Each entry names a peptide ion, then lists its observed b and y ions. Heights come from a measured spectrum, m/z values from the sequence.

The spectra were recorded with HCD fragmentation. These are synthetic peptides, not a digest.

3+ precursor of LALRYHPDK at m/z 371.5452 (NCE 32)
mass 147.113 h 56 ann y1+
mass 180.100 h 10 ann y3++
mass 185.128 h 14 ann b2+
mass 262.140 h 80 ann y2+
mass 359.193 h 100 ann y3+
mass 377.722 h 2 ann b6++
mass 408.212 h 2 ann y6++
mass 454.314 h 15 ann b4+
mass 464.754 h 15 ann y7++
mass 496.251 h 3 ann y4+
mass 500.272 h 37 ann y8++
mass 617.377 h 5 ann b5+
mass 659.315 h 3 ann y5+
mass 754.436 h 9 ann b6+
mass 815.416 h 2 ann y6+

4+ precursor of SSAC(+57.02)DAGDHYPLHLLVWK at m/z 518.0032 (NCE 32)
mass 147.113 h 59 ann y1+
mass 175.071 h 89 ann b2+
mass 333.192 h 80 ann y2+
mass 398.247 h 33 ann y6++
mass 432.261 h 28 ann y3+
mass 493.270 h 11 ann y12+++
mass 503.316 h 30 ann y8++
mass 516.949 h 32 ann y13+++
mass 545.345 h 48 ann y4+
mass 555.291 h 38 ann y14+++
mass 584.847 h 25 ann y9++
mass 608.635 h 92 ann y15+++
mass 632.314 h 33 ann y16+++
mass 658.429 h 47 ann y5+
mass 661.324 h 8 ann y17+++
mass 706.288 h 4 ann b13++
mass 710.890 h 8 ann y11++
mass 739.401 h 35 ann y12++
mass 774.920 h 53 ann y13++
mass 795.488 h 28 ann y6+
mass 832.433 h 100 ann y14++
mass 908.572 h 9 ann y7+
mass 912.448 h 25 ann y15++
mass 1005.624 h 72 ann y8+
mass 1168.688 h 12 ann y9+

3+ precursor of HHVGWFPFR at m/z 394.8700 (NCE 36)
mass 138.066 h 2 ann b2++
mass 175.119 h 52 ann y1+
mass 210.124 h 12 ann y3++
mass 216.111 h 5 ann b4++
mass 275.125 h 48 ann b2+
mass 309.151 h 5 ann b5++
mass 322.187 h 26 ann y2+
mass 374.194 h 8 ann b3+
mass 419.240 h 100 ann y3+
mass 431.215 h 14 ann b4+
mass 566.309 h 13 ann y4+
mass 617.294 h 7 ann b5+
mass 752.388 h 2 ann y5+

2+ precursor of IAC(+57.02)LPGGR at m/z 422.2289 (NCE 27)
mass 175.119 h 2 ann y1+
mass 185.128 h 20 ann b2+
mass 193.611 h 2 ann y4++
mass 289.162 h 3 ann y3+
mass 330.168 h 7 ann y6++
mass 345.159 h 30 ann b3+
mass 365.687 h 2 ann y7++
mass 386.215 h 100 ann y4+
mass 458.243 h 1 ann b4+
mass 499.299 h 28 ann y5+
mass 659.329 h 73 ann y6+
mass 730.366 h 42 ann y7+

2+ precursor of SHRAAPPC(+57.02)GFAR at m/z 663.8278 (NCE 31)
mass 175.119 h 71 ann y1+
mass 225.098 h 38 ann b2+
mass 381.199 h 38 ann b3+
mass 467.719 h 20 ann b9++
mass 523.274 h 47 ann b5+
mass 551.782 h 25 ann y10++
mass 620.326 h 26 ann b6+
mass 804.382 h 100 ann y7+
mass 875.419 h 37 ann y8+
mass 877.410 h 14 ann b8+
mass 934.431 h 12 ann b9+
mass 946.456 h 81 ann y9+
mass 1152.537 h 21 ann b11+

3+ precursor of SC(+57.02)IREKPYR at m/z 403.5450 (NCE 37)
mass 175.119 h 63 ann y1+
mass 218.121 h 23 ann y3++
mass 248.070 h 20 ann b2+
mass 338.182 h 40 ann y2+
mass 361.154 h 2 ann b3+
mass 424.741 h 12 ann y6++
mass 435.235 h 100 ann y3+
mass 481.283 h 55 ann y7++
mass 517.255 h 9 ann b4+
mass 561.298 h 46 ann y8++
mass 563.330 h 13 ann y4+
mass 646.298 h 4 ann b5+
mass 692.373 h 15 ann y5+
mass 774.393 h 7 ann b6+

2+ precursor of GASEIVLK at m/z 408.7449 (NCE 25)
mass 129.066 h 30 ann b2+
mass 147.113 h 14 ann y1+
mass 216.098 h 4 ann b3+
mass 260.197 h 14 ann y2+
mass 344.716 h 12 ann y6++
mass 345.140 h 2 ann b4+
mass 359.265 h 13 ann y3+
mass 380.234 h 4 ann y7++
mass 458.225 h 2 ann b5+
mass 472.349 h 25 ann y4+
mass 557.293 h 1 ann b6+
mass 601.392 h 15 ann y5+
mass 688.424 h 100 ann y6+

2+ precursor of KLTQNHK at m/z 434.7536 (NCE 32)
mass 147.113 h 30 ann y1+
mass 242.186 h 11 ann b2+
mass 284.172 h 21 ann y2+
mass 361.701 h 3 ann b6++
mass 370.706 h 11 ann y6++
mass 398.215 h 11 ann y3+
mass 526.273 h 8 ann y4+
mass 627.321 h 100 ann y5+
mass 722.394 h 27 ann b6+
mass 740.405 h 77 ann y6+

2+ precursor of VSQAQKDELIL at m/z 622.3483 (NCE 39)
mass 132.102 h 56 ann y1+
mass 187.108 h 28 ann b2+
mass 245.186 h 55 ann y2+
mass 315.166 h 30 ann b3+
mass 379.196 h 4 ann b7++
mass 386.203 h 51 ann b4+
mass 443.717 h 5 ann b8++
mass 514.262 h 31 ann b5+
mass 642.357 h 10 ann b6+
mass 730.435 h 6 ann y6+
mass 757.384 h 41 ann b7+
mass 886.427 h 100 ann b8+
mass 999.511 h 35 ann b9+

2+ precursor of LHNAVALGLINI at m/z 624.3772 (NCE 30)
mass 132.102 h 13 ann y1+
mass 246.145 h 65 ann y2+
mass 251.150 h 9 ann b2+
mass 359.229 h 9 ann y3+
mass 365.193 h 6 ann b3+
mass 388.724 h 15 ann b8++
mass 436.230 h 12 ann b4+
mass 445.266 h 12 ann b9++
mass 501.808 h 6 ann b10++
mass 535.299 h 23 ann b5+
mass 558.830 h 3 ann b11++
mass 606.336 h 28 ann b6+
mass 719.420 h 30 ann b7+
mass 776.441 h 80 ann b8+
mass 889.525 h 100 ann b9+
mass 1002.609 h 28 ann b10+
mass 1116.652 h 6 ann b11+

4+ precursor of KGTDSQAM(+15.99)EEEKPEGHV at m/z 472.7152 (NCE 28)
mass 118.086 h 3 ann y1+
mass 245.119 h 2 ann b5++
mass 255.145 h 4 ann y2+
mass 269.635 h 10 ann y5++
mass 287.171 h 3 ann b3+
mass 309.148 h 9 ann b6++
mass 312.167 h 7 ann y3+
mass 333.682 h 4 ann y6++
mass 344.667 h 14 ann b7++
mass 398.203 h 9 ann y7++
mass 400.845 h 22 ann y10+++
mass 402.198 h 29 ann b4+
mass 418.184 h 7 ann b8++
mass 424.524 h 26 ann y11+++
mass 441.209 h 1 ann y4+
mass 462.725 h 16 ann y8++
mass 467.210 h 1 ann y12+++
mass 482.706 h 2 ann b9++
mass 489.230 h 26 ann b5+
mass 496.221 h 3 ann y13+++
mass 527.246 h 79 ann y9++
mass 538.262 h 30 ann y5+
mass 587.253 h 4 ann y16+++
mass 600.764 h 100 ann y10++
mass 617.289 h 44 ann b6+
mass 636.282 h 90 ann y11++
mass 666.357 h 6 ann y6+
mass 688.326 h 27 ann b7+
mass 700.312 h 3 ann y12++
mass 743.828 h 1 ann y13++
mass 795.400 h 6 ann y7+
mass 835.361 h 2 ann b8+
mass 924.442 h 4 ann y8+
mass 1053.485 h 3 ann y9+

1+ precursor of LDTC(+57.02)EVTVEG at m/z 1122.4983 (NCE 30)
mass 229.118 h 38 ann b2+
mass 330.166 h 60 ann b3+
mass 490.197 h 100 ann b4+
mass 619.239 h 91 ann b5+
mass 718.308 h 46 ann b6+
mass 819.355 h 22 ann b7+